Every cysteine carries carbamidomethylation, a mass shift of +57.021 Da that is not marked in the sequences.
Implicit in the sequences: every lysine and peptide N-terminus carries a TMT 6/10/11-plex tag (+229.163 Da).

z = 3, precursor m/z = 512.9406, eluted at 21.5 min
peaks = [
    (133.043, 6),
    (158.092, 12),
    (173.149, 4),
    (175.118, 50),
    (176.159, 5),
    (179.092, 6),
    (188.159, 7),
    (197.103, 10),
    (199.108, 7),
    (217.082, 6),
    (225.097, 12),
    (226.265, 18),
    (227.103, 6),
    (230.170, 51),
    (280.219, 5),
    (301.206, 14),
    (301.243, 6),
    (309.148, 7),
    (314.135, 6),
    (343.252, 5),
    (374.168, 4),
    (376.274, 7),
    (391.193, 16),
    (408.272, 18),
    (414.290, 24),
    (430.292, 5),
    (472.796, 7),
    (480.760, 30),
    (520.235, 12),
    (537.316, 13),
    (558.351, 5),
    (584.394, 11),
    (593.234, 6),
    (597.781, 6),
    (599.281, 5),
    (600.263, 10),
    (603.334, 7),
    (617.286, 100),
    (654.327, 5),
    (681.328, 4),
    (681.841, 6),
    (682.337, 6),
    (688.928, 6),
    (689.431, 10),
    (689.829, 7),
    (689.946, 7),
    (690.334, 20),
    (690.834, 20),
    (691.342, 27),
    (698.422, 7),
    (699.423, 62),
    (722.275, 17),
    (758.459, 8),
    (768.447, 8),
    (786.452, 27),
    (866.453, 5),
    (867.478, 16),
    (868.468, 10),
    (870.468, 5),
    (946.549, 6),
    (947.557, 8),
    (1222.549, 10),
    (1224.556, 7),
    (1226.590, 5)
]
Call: LKDEECER
Assignment confidence: 98%
Mods: only the fixed ones; Calculated mass: 1535.8019 Da; Share of listed intensity explained: 24%; Cleavages seen: 5 of 7; Residues the ladder does not order: K2-D3, C6-E7
Fragment annotation: [(175.118, "y1 +R"), (593.234, "y4 +ECE"), (722.275, "y5 +E"), (597.781, "y7++ +KD"), (343.252, "b1 +L"), (408.272, "b3++ +KD"), (472.796, "b4++ +E"), (537.316, "b5++ +E"), (681.841, "b7++ +CE"), (158.092, "y1-NH3"), (133.043, "Imm-C(cam)"), (230.170, "intact tag"), (682.337, "b7++ isotope")]

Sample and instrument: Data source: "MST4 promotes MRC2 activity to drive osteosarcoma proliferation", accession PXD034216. Biological source: Homo sapiens. Conditions of this sample: strain: SaOS-2; material: osteosarcoma cells; tmt mix: MST4 overexpression and empty vector control, three replicates each. Digestion was done with trypsin. Which instrument and fragmentation? Orbitrap Fusion and HCD.